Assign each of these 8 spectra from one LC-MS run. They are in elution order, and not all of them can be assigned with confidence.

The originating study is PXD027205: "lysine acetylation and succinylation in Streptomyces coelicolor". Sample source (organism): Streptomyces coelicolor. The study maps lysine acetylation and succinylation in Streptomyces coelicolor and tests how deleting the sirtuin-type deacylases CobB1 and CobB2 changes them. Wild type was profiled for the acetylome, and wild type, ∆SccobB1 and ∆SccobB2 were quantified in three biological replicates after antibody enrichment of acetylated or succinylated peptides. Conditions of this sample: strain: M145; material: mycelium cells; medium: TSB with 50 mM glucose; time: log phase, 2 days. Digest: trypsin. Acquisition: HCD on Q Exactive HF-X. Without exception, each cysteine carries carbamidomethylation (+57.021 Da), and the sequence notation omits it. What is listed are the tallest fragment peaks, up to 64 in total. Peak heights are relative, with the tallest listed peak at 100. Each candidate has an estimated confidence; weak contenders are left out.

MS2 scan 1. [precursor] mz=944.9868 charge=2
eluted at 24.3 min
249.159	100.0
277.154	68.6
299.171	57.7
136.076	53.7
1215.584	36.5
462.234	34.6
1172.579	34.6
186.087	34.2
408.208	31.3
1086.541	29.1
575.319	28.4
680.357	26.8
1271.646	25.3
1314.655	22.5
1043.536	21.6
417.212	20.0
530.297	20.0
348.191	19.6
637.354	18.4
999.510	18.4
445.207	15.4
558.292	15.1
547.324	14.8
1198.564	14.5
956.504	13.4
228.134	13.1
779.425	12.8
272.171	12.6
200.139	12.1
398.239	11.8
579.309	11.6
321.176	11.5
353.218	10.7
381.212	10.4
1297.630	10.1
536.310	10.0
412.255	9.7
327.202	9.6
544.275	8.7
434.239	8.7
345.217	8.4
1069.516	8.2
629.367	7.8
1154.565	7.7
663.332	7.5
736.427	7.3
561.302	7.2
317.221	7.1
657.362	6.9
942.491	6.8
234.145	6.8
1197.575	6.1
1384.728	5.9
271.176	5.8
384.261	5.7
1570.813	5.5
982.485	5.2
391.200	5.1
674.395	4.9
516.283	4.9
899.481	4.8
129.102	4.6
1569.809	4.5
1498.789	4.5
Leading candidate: YIANLVESGYVTK(+43.01)SSSK [strong]
Protein match: WXG100 family type VII secretion target (SCO4509, Q9L0T5) | Location: 60-76 | Neutral mass: 1887.959 Da | Order taken from the database: Y1-I2, S16-K17
Assigned peaks:
249.159	100.0 a2
277.154	68.6 b2
299.171	57.7 internal IAN
136.076	53.7 imm Y
1215.584	36.5 y11
462.234	34.6 b4
1172.579	34.6 unassigned
186.087	34.2 internal AN
408.208	31.3 y4
1086.541	29.1 y10
575.319	28.4 b5
680.357	26.8 y6
1271.646	25.3 unassigned
1314.655	22.5 y12
1043.536	21.6 unassigned
417.212	20.0 unassigned
530.297	20.0 unassigned
348.191	19.6 b3
637.354	18.4 unassigned
999.510	18.4 y9
445.207	15.4 b4-NH3
558.292	15.1 b5-NH3
547.324	14.8 a5
1198.564	14.5 y11-NH3
956.504	13.4 unassigned
228.134	13.1 internal NL
779.425	12.8 y7
272.171	12.6 unassigned
200.139	12.1 internal NL-CO
398.239	11.8 internal ANLV
579.309	11.6 y5
321.176	11.5 y3
353.218	10.7 unassigned
381.212	10.4 unassigned
1297.630	10.1 y12-NH3
536.310	10.0 unassigned
412.255	9.7 internal IANL
327.202	9.6 internal NLV
544.275	8.7 unassigned
434.239	8.7 a4
345.217	8.4 unassigned
1069.516	8.2 y10-NH3
629.367	7.8 unassigned
1154.565	7.7 unassigned
663.332	7.5 y6-NH3
736.427	7.3 unassigned
561.302	7.2 y5-H2O
317.221	7.1 unassigned
657.362	6.9 b6-NH3
942.491	6.8 y8
234.145	6.8 y2
1197.575	6.1 y11-H2O
1384.728	5.9 unassigned
271.176	5.8 unassigned
384.261	5.7 unassigned
1570.813	5.5 unassigned
982.485	5.2 y9-NH3
391.200	5.1 unassigned
674.395	4.9 unassigned
516.283	4.9 unassigned
899.481	4.8 unassigned
129.102	4.6 y1-H2O
1569.809	4.5 unassigned
1498.789	4.5 unassigned

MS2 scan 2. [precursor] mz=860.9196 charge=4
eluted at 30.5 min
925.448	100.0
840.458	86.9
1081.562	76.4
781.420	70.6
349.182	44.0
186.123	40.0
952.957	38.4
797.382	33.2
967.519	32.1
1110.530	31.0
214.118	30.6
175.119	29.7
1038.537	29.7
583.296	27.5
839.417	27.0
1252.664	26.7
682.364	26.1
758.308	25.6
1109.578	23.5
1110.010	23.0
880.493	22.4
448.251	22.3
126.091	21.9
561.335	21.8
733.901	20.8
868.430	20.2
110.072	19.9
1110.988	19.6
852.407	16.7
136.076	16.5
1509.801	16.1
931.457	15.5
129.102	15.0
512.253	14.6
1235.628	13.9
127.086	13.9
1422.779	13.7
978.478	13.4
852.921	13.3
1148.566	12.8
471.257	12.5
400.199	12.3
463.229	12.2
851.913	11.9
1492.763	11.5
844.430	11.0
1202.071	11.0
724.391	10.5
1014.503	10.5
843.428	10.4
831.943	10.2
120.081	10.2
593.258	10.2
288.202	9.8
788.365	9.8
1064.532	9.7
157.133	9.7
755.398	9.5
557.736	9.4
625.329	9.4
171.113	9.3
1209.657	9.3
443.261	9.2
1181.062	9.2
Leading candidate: AAYDHAEPCVAIIK(+43.01)HANPCGIAIGADVAEAHR [very weak]
Neutral mass: 3439.649 Da
Assigned peaks:
925.448	100.0 y9
840.458	86.9 unassigned
1081.562	76.4 unassigned
781.420	70.6 unassigned
349.182	44.0 unassigned
186.123	40.0 unassigned
952.957	38.4 b17 2+
797.382	33.2 y7
967.519	32.1 unassigned
1110.530	31.0 unassigned
214.118	30.6 unassigned
175.119	29.7 y1
1038.537	29.7 y10
583.296	27.5 y5
839.417	27.0 b23 3+
1252.664	26.7 unassigned
682.364	26.1 y6
758.308	25.6 b7
1109.578	23.5 y11
1110.010	23.0 b20 2+
880.493	22.4 unassigned
448.251	22.3 unassigned
126.091	21.9 unassigned
561.335	21.8 unassigned
733.901	20.8 unassigned
868.430	20.2 y8
110.072	19.9 imm H
1110.988	19.6 unassigned
852.407	16.7 y17-H2O 2+
136.076	16.5 imm Y
1509.801	16.1 unassigned
931.457	15.5 unassigned
129.102	15.0 unassigned
512.253	14.6 y4
1235.628	13.9 unassigned
127.086	13.9 unassigned
1422.779	13.7 unassigned
978.478	13.4 unassigned
852.921	13.3 y17-NH3 2+
1148.566	12.8 unassigned
471.257	12.5 unassigned
400.199	12.3 unassigned
463.229	12.2 y9 2+
851.913	11.9 b15-NH3 2+
1492.763	11.5 unassigned
844.430	11.0 unassigned
1202.071	11.0 b22 2+
724.391	10.5 unassigned
1014.503	10.5 unassigned
843.428	10.4 unassigned
831.943	10.2 unassigned
120.081	10.2 unassigned
593.258	10.2 b11 2+
288.202	9.8 unassigned
788.365	9.8 unassigned
1064.532	9.7 unassigned
157.133	9.7 unassigned
755.398	9.5 unassigned
557.736	9.4 b10 2+
625.329	9.4 unassigned
171.113	9.3 unassigned
1209.657	9.3 unassigned
443.261	9.2 unassigned
1181.062	9.2 unassigned

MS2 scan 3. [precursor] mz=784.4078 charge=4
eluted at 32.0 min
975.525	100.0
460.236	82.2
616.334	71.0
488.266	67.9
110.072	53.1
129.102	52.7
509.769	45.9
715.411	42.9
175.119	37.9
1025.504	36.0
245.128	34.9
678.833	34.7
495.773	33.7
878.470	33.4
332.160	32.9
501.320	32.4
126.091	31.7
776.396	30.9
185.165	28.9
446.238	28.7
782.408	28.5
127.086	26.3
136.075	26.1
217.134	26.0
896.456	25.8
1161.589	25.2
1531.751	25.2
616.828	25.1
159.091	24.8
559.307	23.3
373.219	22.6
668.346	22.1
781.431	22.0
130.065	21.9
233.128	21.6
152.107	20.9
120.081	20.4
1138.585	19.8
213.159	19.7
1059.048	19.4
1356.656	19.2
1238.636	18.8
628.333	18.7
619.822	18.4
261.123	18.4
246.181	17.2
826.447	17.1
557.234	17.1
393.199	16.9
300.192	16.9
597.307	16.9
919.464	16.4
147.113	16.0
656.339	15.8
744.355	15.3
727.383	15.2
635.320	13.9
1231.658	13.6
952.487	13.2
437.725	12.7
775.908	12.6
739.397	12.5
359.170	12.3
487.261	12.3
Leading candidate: RPGNWK(+43.01)HVVNPFKPSWGEPYVDQVVR [moderate] / (+43.01)-RPGNWKHVVNPFKPSWGEPYVDQVVR [very weak]
The site of the modification is ambiguous.
Protein match: Phosphoglycerate mutase (SCO4470, Q9F2R9) | Location: 113-138 | Neutral mass: 3133.602 Da
Assigned peaks, taking the likeliest candidate:
975.525	100.0 y8
460.236	82.2 b7 2+
616.334	71.0 y5
488.266	67.9 y8 2+
110.072	53.1 imm H
129.102	52.7 unassigned
509.769	45.9 b8 2+
715.411	42.9 y6
175.119	37.9 y1
1025.504	36.0 unassigned
245.128	34.9 internal PF
678.833	34.7 unassigned
495.773	33.7 unassigned
878.470	33.4 y7
332.160	32.9 unassigned
501.320	32.4 y4
126.091	31.7 unassigned
776.396	30.9 unassigned
185.165	28.9 unassigned
446.238	28.7 unassigned
782.408	28.5 b6
127.086	26.3 unassigned
136.075	26.1 imm Y
217.134	26.0 internal PF-CO
896.456	25.8 unassigned
1161.589	25.2 y10
1531.751	25.2 y13
616.828	25.1 unassigned
159.091	24.8 imm W
559.307	23.3 b9 2+
373.219	22.6 unassigned
668.346	22.1 unassigned
781.431	22.0 unassigned
130.065	21.9 unassigned
233.128	21.6 internal PY-CO
152.107	20.9 unassigned
120.081	20.4 imm F
1138.585	19.8 unassigned
213.159	19.7 unassigned
1059.048	19.4 y18 2+
1356.656	19.2 unassigned
1238.636	18.8 unassigned
628.333	18.7 unassigned
619.822	18.4 unassigned
261.123	18.4 internal PY
246.181	17.2 unassigned
826.447	17.1 unassigned
557.234	17.1 internal PSWGE
393.199	16.9 unassigned
300.192	16.9 unassigned
597.307	16.9 unassigned
919.464	16.4 b7
147.113	16.0 unassigned
656.339	15.8 b11-NH3 2+
744.355	15.3 unassigned
727.383	15.2 unassigned
635.320	13.9 y16 3+
1231.658	13.6 b10
952.487	13.2 y16 2+
437.725	12.7 unassigned
775.908	12.6 unassigned
739.397	12.5 y19 3+
359.170	12.3 internal NPF
487.261	12.3 unassigned

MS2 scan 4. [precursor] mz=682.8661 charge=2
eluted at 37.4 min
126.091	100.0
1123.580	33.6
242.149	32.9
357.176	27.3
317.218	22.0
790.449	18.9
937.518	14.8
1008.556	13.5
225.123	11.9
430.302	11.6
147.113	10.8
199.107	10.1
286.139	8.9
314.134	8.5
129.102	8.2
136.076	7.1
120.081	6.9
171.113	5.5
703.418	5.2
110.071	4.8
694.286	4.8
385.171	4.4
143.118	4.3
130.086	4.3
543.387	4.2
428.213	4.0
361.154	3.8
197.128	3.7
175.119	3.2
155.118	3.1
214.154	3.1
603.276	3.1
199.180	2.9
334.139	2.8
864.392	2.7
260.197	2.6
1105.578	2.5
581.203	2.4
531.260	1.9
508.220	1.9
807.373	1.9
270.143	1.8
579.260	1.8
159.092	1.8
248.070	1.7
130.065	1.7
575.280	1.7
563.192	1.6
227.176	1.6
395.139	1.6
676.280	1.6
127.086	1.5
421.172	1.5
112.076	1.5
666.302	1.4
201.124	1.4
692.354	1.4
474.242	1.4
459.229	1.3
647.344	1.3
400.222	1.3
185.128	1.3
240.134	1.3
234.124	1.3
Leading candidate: AK(+42.01)DAFSCLIGLK [very strong]
Protein match: Diaminobutyrate-pyruvate aminotransferase (SCO6279, Q93S10) | Location: 370-381 | Neutral mass: 1363.718 Da | Order taken from the database: none
Assigned peaks:
126.091	100.0 imm K(ac)-NH3
1123.580	33.6 y10
242.149	32.9 b2
357.176	27.3 b3
317.218	22.0 y3
790.449	18.9 y7
937.518	14.8 y8
1008.556	13.5 y9
225.123	11.9 b2-NH3
430.302	11.6 y4
147.113	10.8 y1
199.107	10.1 unassigned
286.139	8.9 internal K(+42.01)D
314.134	8.5 unassigned
129.102	8.2 y1-H2O
136.076	7.1 unassigned
120.081	6.9 imm F
171.113	5.5 internal IG
703.418	5.2 y6
110.071	4.8 unassigned
694.286	4.8 unassigned
385.171	4.4 unassigned
143.118	4.3 imm K(ac)
130.086	4.3 y1-NH3
543.387	4.2 y5
428.213	4.0 b4
361.154	3.8 internal SCL
197.128	3.7 unassigned
175.119	3.2 unassigned
155.118	3.1 unassigned
214.154	3.1 a2
603.276	3.1 unassigned
199.180	2.9 internal LI-CO
334.139	2.8 internal DAF
864.392	2.7 unassigned
260.197	2.6 y2
1105.578	2.5 y10-H2O
581.203	2.4 unassigned
531.260	1.9 unassigned
508.220	1.9 internal FSCL
807.373	1.9 unassigned
270.143	1.8 unassigned
579.260	1.8 unassigned
159.092	1.8 unassigned
248.070	1.7 internal SC
130.065	1.7 unassigned
575.280	1.7 b5
563.192	1.6 unassigned
227.176	1.6 internal LI
395.139	1.6 internal FSC
676.280	1.6 unassigned
127.086	1.5 unassigned
421.172	1.5 internal DAFS
112.076	1.5 unassigned
666.302	1.4 unassigned
201.124	1.4 unassigned
692.354	1.4 unassigned
474.242	1.4 unassigned
459.229	1.3 unassigned
647.344	1.3 y11 2+
400.222	1.3 unassigned
185.128	1.3 unassigned
240.134	1.3 unassigned
234.124	1.3 unassigned

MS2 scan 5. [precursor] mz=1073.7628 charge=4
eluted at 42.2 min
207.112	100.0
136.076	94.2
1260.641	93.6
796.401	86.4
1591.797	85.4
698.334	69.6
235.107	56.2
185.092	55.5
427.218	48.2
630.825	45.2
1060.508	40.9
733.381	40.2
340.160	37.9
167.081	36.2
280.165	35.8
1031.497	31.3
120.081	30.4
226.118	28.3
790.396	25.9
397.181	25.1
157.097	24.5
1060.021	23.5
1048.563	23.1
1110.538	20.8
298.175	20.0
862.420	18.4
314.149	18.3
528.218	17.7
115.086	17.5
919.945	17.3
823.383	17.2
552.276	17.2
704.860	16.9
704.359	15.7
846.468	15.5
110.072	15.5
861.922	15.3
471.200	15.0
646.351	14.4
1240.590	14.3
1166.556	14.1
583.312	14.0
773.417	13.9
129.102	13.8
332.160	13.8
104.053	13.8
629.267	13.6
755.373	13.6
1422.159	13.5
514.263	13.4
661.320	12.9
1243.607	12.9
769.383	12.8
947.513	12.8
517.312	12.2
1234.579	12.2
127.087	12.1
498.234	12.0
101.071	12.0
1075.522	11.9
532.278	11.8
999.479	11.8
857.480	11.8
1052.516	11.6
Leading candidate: YAPSLEGVDPK(+42.01)HIYEAMQTGPQNMPSFPDTTLSEQNKK as its M+1 isotope [moderate] / YAPSLEGVDPK(+42.01)HIYEAMQ(+0.98)TGPQNMPSFPDTTLSEQNKK [very weak]
Either deamidation, or the instrument picked a heavier isotope.
Protein match: Cytochrome bc1 complex cytochrome c subunit (qcrC, Q9X808) | Location: 173-210 | Neutral mass: 4291.022 Da (M+1 peak)
Assigned peaks, taking the likeliest candidate:
207.112	100.0 a2
136.076	94.2 imm Y
1260.641	93.6 y11
796.401	86.4 y14 2+
1591.797	85.4 y14
698.334	69.6 unassigned
235.107	56.2 b2
185.092	55.5 internal PS
427.218	48.2 internal PSLE
630.825	45.2 y11 2+
1060.508	40.9 unassigned
733.381	40.2 y6
340.160	37.9 internal PQN
167.081	36.2 internal PS-H2O
280.165	35.8 internal PSL-H2O
1031.497	31.3 y18 2+
120.081	30.4 imm F
226.118	28.3 internal PQ
790.396	25.9 unassigned
397.181	25.1 internal GPQN
157.097	24.5 internal GV
1060.021	23.5 y19 2+
1048.563	23.1 y9
1110.538	20.8 y20 2+
298.175	20.0 internal PSL
862.420	18.4 b15-H2O 2+
314.149	18.3 b3-H2O
528.218	17.7 unassigned
115.086	17.5 unassigned
919.945	17.3 unassigned
823.383	17.2 unassigned
552.276	17.2 unassigned
704.860	16.9 y12 2+ 13C
704.359	15.7 y12 2+
846.468	15.5 y7
110.072	15.5 imm H
861.922	15.3 y15 2+
471.200	15.0 internal PQNM
646.351	14.4 y5
1240.590	14.3 unassigned
1166.556	14.1 unassigned
583.312	14.0 internal PSLEGV
773.417	13.9 unassigned
129.102	13.8 y1-H2O
332.160	13.8 b3
104.053	13.8 imm M
629.267	13.6 unassigned
755.373	13.6 unassigned
1422.159	13.5 unassigned
514.263	13.4 b5-H2O
661.320	12.9 b6
1243.607	12.9 y11-NH3
769.383	12.8 unassigned
947.513	12.8 y8
517.312	12.2 y4
1234.579	12.2 unassigned
127.087	12.1 unassigned
498.234	12.0 unassigned
101.071	12.0 imm Q
1075.522	11.9 unassigned
532.278	11.8 b5
999.479	11.8 unassigned
857.480	11.8 unassigned
1052.516	11.6 unassigned

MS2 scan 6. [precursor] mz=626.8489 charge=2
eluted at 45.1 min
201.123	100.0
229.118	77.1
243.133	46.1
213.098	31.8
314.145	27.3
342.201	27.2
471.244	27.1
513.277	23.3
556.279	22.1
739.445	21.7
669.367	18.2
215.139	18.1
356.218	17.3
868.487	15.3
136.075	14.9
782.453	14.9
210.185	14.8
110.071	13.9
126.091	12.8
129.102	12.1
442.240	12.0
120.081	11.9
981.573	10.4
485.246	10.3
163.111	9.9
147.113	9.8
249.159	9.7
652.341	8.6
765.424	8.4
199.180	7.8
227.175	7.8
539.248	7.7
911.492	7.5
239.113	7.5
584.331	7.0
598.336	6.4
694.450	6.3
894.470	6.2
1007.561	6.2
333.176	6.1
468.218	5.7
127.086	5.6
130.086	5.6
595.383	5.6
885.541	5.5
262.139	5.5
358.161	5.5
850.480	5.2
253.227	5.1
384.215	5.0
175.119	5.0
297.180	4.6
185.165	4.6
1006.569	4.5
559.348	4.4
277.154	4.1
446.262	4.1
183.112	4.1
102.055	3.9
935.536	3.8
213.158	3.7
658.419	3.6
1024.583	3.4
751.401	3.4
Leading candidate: DILELLAK(+43.01)THG [strong]
Protein match: Hydrolase (SCO0748, Q9RJE4) | Location: 183-193 | Neutral mass: 1251.683 Da | Order taken from the database: D1-I2, H10-G11
Assigned peaks:
201.123	100.0 a2
229.118	77.1 b2
243.133	46.1 internal LE
213.098	31.8 y2
314.145	27.3 y3
342.201	27.2 b3
471.244	27.1 b4
513.277	23.3 unassigned
556.279	22.1 y5
739.445	21.7 unassigned
669.367	18.2 y6
215.139	18.1 internal LE-CO
356.218	17.3 internal ILE
868.487	15.3 unassigned
136.075	14.9 unassigned
782.453	14.9 y7
210.185	14.8 unassigned
110.071	13.9 imm H
126.091	12.8 unassigned
129.102	12.1 unassigned
442.240	12.0 unassigned
120.081	11.9 unassigned
981.573	10.4 unassigned
485.246	10.3 y4
163.111	9.9 unassigned
147.113	9.8 unassigned
249.159	9.7 unassigned
652.341	8.6 y6-NH3
765.424	8.4 y7-NH3
199.180	7.8 internal IL-CO
227.175	7.8 internal IL
539.248	7.7 unassigned
911.492	7.5 y8
239.113	7.5 internal TH
584.331	7.0 b5
598.336	6.4 unassigned
694.450	6.3 unassigned
894.470	6.2 y8-NH3
1007.561	6.2 unassigned
333.176	6.1 unassigned
468.218	5.7 y4-NH3
127.086	5.6 unassigned
130.086	5.6 unassigned
595.383	5.6 unassigned
885.541	5.5 unassigned
262.139	5.5 unassigned
358.161	5.5 unassigned
850.480	5.2 unassigned
253.227	5.1 unassigned
384.215	5.0 unassigned
175.119	5.0 unassigned
297.180	4.6 unassigned
185.165	4.6 unassigned
1006.569	4.5 y9-H2O
559.348	4.4 unassigned
277.154	4.1 unassigned
446.262	4.1 unassigned
183.112	4.1 unassigned
102.055	3.9 imm E
935.536	3.8 unassigned
213.158	3.7 unassigned
658.419	3.6 unassigned
1024.583	3.4 y9
751.401	3.4 unassigned

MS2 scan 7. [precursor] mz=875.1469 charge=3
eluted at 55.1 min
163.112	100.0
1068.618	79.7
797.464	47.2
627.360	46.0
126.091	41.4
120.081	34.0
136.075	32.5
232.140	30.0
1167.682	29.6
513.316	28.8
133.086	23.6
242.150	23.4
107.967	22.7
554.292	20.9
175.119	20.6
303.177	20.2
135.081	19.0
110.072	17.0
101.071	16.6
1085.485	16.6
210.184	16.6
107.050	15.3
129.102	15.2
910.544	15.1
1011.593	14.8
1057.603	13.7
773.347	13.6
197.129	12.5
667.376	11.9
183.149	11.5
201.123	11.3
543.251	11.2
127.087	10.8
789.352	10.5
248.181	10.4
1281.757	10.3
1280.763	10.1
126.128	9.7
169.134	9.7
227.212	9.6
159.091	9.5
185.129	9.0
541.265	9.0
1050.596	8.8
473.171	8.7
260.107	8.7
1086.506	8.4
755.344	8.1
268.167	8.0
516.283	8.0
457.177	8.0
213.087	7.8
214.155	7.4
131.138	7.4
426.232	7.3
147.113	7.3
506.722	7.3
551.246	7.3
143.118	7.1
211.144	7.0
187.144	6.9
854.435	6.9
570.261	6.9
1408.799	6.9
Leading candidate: QMVDLADP(+15.99)SGALQLVGTLK(+42.01)NPLAGR as its M+1 isotope [moderate] / QM(+15.99)VDLADPSGALQLVGTLK(+42.01)NPLAGR as its M+1 isotope [very weak]
The site of the modification is ambiguous.
Protein match: Uncharacterized protein (desD, Q9L069) | Location: 571-595 | Neutral mass: 2622.419 Da (M+1 peak)
Assigned peaks, taking the likeliest candidate:
163.112	100.0 unassigned
1068.618	79.7 y10
797.464	47.2 y7
627.360	46.0 y6
126.091	41.4 imm K(ac)-NH3
120.081	34.0 unassigned
136.075	32.5 unassigned
232.140	30.0 y2
1167.682	29.6 y11
513.316	28.8 y5
133.086	23.6 unassigned
242.150	23.4 internal GAL
107.967	22.7 unassigned
554.292	20.9 unassigned
175.119	20.6 y1
303.177	20.2 y3
135.081	19.0 unassigned
110.072	17.0 unassigned
101.071	16.6 a1
1085.485	16.6 unassigned
210.184	16.6 unassigned
107.050	15.3 unassigned
129.102	15.2 unassigned
910.544	15.1 y8
1011.593	14.8 y9
1057.603	13.7 unassigned
773.347	13.6 b7
197.129	12.5 unassigned
667.376	11.9 unassigned
183.149	11.5 unassigned
201.123	11.3 unassigned
543.251	11.2 unassigned
127.087	10.8 unassigned
789.352	10.5 unassigned
248.181	10.4 unassigned
1281.757	10.3 y12 13C
1280.763	10.1 y12
126.128	9.7 unassigned
169.134	9.7 unassigned
227.212	9.6 unassigned
159.091	9.5 unassigned
185.129	9.0 unassigned
541.265	9.0 unassigned
1050.596	8.8 y10-H2O
473.171	8.7 unassigned
260.107	8.7 b2
1086.506	8.4 unassigned
755.344	8.1 b7-H2O
268.167	8.0 unassigned
516.283	8.0 unassigned
457.177	8.0 b4-NH3
213.087	7.8 unassigned
214.155	7.4 unassigned
131.138	7.4 unassigned
426.232	7.3 unassigned
147.113	7.3 unassigned
506.722	7.3 unassigned
551.246	7.3 unassigned
143.118	7.1 imm K(ac)
211.144	7.0 unassigned
187.144	6.9 unassigned
854.435	6.9 unassigned
570.261	6.9 b5-NH3
1408.799	6.9 unassigned

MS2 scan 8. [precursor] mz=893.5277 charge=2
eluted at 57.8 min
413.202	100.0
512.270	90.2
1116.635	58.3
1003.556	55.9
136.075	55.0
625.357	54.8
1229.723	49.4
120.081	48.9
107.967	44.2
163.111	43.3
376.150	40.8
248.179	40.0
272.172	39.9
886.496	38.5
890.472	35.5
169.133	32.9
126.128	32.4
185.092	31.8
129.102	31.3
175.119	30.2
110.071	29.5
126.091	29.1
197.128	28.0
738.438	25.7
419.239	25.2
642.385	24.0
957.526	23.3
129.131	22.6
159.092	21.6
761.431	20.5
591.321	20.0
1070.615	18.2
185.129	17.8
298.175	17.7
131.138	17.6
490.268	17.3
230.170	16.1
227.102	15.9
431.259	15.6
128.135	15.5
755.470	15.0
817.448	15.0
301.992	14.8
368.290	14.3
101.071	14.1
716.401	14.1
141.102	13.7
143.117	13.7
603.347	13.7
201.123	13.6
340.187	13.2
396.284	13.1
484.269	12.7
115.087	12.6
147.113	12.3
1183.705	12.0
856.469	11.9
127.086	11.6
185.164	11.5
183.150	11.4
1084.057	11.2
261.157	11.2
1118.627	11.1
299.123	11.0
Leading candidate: LAFSALLLAGLDGIK(+42.01)NK [strong]
Protein match: Glutamine synthetase (glnA, P15106) | Location: 369-385 | Neutral mass: 1785.041 Da | Order taken from the database: L1-A2, F3-A5, G10-L11, D12-I14
Assigned peaks:
413.202	100.0 unassigned
512.270	90.2 unassigned
1116.635	58.3 unassigned
1003.556	55.9 unassigned
136.075	55.0 unassigned
625.357	54.8 unassigned
1229.723	49.4 unassigned
120.081	48.9 imm F
107.967	44.2 unassigned
163.111	43.3 unassigned
376.150	40.8 unassigned
248.179	40.0 unassigned
272.172	39.9 unassigned
886.496	38.5 y8
890.472	35.5 unassigned
169.133	32.9 unassigned
126.128	32.4 unassigned
185.092	31.8 unassigned
129.102	31.3 y1-H2O
175.119	30.2 unassigned
110.071	29.5 unassigned
126.091	29.1 imm K(ac)-NH3
197.128	28.0 unassigned
738.438	25.7 unassigned
419.239	25.2 unassigned
642.385	24.0 unassigned
957.526	23.3 y9
129.131	22.6 unassigned
159.092	21.6 unassigned
761.431	20.5 unassigned
591.321	20.0 unassigned
1070.615	18.2 y10
185.129	17.8 b2
298.175	17.7 unassigned
131.138	17.6 unassigned
490.268	17.3 b5
230.170	16.1 unassigned
227.102	15.9 unassigned
431.259	15.6 y3
128.135	15.5 unassigned
755.470	15.0 unassigned
817.448	15.0 unassigned
301.992	14.8 unassigned
368.290	14.3 unassigned
101.071	14.1 unassigned
716.401	14.1 y6
141.102	13.7 unassigned
143.117	13.7 imm K(ac)
603.347	13.7 b6
201.123	13.6 unassigned
340.187	13.2 unassigned
396.284	13.1 unassigned
484.269	12.7 unassigned
115.087	12.6 unassigned
147.113	12.3 y1
1183.705	12.0 y11
856.469	11.9 unassigned
127.086	11.6 unassigned
185.164	11.5 unassigned
183.150	11.4 unassigned
1084.057	11.2 unassigned
261.157	11.2 y2
1118.627	11.1 unassigned
299.123	11.0 unassigned